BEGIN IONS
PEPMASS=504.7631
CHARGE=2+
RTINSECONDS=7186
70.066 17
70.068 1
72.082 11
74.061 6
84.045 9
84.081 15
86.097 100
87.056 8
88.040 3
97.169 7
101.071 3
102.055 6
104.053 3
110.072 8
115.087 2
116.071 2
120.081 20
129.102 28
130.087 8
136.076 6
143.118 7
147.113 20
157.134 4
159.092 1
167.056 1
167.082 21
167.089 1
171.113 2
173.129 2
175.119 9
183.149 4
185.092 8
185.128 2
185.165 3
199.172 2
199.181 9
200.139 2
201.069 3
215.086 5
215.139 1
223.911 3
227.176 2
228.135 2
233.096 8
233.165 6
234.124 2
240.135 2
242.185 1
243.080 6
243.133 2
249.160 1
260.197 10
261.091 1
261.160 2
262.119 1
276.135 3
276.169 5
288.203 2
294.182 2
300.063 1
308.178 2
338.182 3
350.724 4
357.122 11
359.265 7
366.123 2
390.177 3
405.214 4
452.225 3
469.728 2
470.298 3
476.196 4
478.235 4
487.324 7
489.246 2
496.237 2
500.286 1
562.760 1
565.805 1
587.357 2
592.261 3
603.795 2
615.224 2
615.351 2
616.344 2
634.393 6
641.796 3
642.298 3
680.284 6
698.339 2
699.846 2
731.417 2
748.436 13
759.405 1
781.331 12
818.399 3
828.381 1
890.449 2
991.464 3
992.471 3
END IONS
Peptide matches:
1. EMNFQVLK: 99%
Modified residues: none; Elemental formula: C45H73N11O13S; Calculated monoisotopic mass: 1007.5110 Da; Precursor mass error: +0.6 ppm; Explained intensity: 56%; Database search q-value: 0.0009; Order not fixed by the main ion series: E1-M2
Explained peaks: y1+ at 147.113 | y2+ at 260.197 | y3+ at 359.265 | y4+ at 487.324 | y5+ at 634.393 | y6+ at 748.436 | b2+ at 261.091 | y1-H2O+ at 129.102 | y1-NH3+ at 130.087 | y2-H2O+ at 242.185 | y4-NH3+ at 470.298 | y6-NH3+ at 731.417 | b2-H2O+ at 243.080 | b3-H2O+ at 357.122 | a1+ at 102.055 | a2+ at 233.096 | QV-CO internal at 200.139 | QV internal at 228.135 | NF-CO internal at 234.124 | NF internal at 262.119 | FQ internal at 276.135 | NFQ internal at 390.177 | NFQV internal at 489.246 | immonium V at 72.082 | immonium E-H2O at 84.045 | immonium K-NH3 at 84.081 | immonium L/I at 86.097 | immonium N at 87.056 | immonium Q at 101.071 | immonium M at 104.053 | immonium F at 120.081
Likely co-fragmented peptide: LFKEPITC[Nethylmaleimide]NYR [z=3] - y1+ at 175.119 | b2+ at 261.160 | y2+ at 338.182 | y3+ at 452.225 | b5+ at 615.351 | y4+ at 680.284 | y5+ at 781.331 | y7+ at 991.464

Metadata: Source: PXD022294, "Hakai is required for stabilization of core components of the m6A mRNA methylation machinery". Sample from Drosophila melanogaster. Sample conditions: strain: S2R+; material: cells; genotype: control knockdown (lacZ dsRNA). Proteins were proteolysed with trypsin. Spectra were recorded on Q Exactive Plus using HCD fragmentation.